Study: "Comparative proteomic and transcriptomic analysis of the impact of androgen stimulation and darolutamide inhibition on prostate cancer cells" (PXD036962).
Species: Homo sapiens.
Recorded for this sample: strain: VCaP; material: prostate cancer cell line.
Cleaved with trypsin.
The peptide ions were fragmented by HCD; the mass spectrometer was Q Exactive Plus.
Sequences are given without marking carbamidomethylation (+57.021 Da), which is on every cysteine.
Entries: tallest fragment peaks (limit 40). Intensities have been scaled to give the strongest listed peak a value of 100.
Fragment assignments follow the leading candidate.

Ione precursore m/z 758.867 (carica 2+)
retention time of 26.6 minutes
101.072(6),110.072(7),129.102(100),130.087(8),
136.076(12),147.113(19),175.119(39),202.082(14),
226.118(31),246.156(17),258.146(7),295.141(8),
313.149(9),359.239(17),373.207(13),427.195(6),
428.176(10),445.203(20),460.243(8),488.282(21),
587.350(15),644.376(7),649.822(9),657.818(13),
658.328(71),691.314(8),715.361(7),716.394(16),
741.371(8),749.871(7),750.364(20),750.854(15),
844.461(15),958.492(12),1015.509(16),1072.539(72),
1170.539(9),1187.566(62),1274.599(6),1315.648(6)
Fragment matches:
y1 +R	175.119
y2 +A	246.156
y3 +I	359.239
y4 +E	488.282
y5 +V	587.350
y6 +E	716.394
y7 +Q	844.461
y8 +N	958.492
y9 +G	1015.509
y10 +G	1072.539
y11 +D	1187.566
y12 +K	1315.648
y12++	658.328
y13++ +N	715.361
b2 +SN	202.082
b4 +KD	445.203
y11-NH3	1170.539
y12-NH3++	649.822
b3-NH3	313.149
b4-H2O	427.195
b4-NH3	428.176
prec-H2O++	749.871
prec-NH3++	750.364
immonium Q	101.072
Leading candidate: SNKDGGNQEVEIAR (90%)
Formula: C60H101N21O25 | Protein match: cAMP-dependent protein kinase type II-alpha regulatory subunit (PRKAR2A, P13861) | Location: 316-329 | Species: Homo sapiens | Order not shown by the fragments: none